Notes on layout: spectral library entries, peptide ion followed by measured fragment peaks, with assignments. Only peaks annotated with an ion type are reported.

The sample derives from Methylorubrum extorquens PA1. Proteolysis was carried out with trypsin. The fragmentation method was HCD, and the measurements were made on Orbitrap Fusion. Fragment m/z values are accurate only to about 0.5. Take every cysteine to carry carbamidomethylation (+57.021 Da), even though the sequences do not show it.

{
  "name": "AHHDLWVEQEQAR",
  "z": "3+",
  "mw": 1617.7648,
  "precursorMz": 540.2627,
  "mz_values": [159.13, 175.15, 209.07, 246.23, 287.80, 374.22, 380.72, 430.45, 461.32, 485.47, 495.02, 503.31, 546.43, 574.34, 575.39, 614.39, 631.46, 632.35, 742.49, 760.55, 859.60],
  "intensity_values": [4070, 2505, 1019, 1328, 771, 2742, 3916, 3569, 1219, 883, 1432, 3906, 787, 2817, 1349, 1281, 6812, 1146, 1700, 10000, 2023],
  "ann": ["immonium W", "y1", "b2", "y2", "b5²⁺", "y3", "y6²⁺ or b6²⁺", "y7²⁺ or b7²⁺", "b4", "y4-H2O", "b8²⁺", "y4", "a5", "b5", "b5 13C", "y5-NH3 or b10-H2O²⁺", "y5", "y5 13C", "b6-H2O or y6-H2O", "y6 or b6", "y7 or b7"]
}
Certainty: 0.99

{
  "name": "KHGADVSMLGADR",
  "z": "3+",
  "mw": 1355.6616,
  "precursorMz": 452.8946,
  "mz_values": [175.06, 266.25, 361.21, 418.27, 419.30, 509.30, 531.45, 532.45, 608.53, 662.54, 695.53, 696.61, 826.49, 827.52],
  "intensity_values": [3035, 945, 948, 10000, 1421, 374, 4119, 1010, 436, 1359, 778, 456, 1295, 559],
  "ann": ["y1", "b2", "y3", "y4", "y4 13C", "b5", "y5", "y5 13C", "b6", "y6", "b7", "b7 13C", "b8", "b8 13C"]
}
Certainty: 0.99

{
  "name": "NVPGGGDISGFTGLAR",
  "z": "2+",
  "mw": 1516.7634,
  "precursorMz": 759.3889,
  "mz_values": [186.10, 214.20, 246.10, 517.48, 653.07, 664.33, 702.55, 721.58, 722.72, 808.66, 921.71],
  "intensity_values": [628, 334, 227, 203, 10000, 237, 255, 374, 131, 615, 544],
  "ann": ["a2", "b2", "y2", "y5", "y14²⁺", "y6", "y15²⁺", "y7", "y7 13C", "y8", "y9"]
}
Certainty: 0.99

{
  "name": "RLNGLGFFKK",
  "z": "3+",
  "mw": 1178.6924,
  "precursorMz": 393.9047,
  "mz_values": [120.04, 129.11, 147.04, 270.26, 275.17, 306.34, 314.01, 384.39, 422.39, 441.26, 611.40, 626.55],
  "intensity_values": [10000, 7202, 2056, 1300, 1159, 1345, 914, 1819, 2206, 8540, 1946, 1125],
  "ann": ["immonium F", "a1 or y1-H2O", "y1", "b2", "y2", "b6²⁺", "y5²⁺", "b3", "y3", "b4", "b6", "y5"]
}
Certainty: 0.99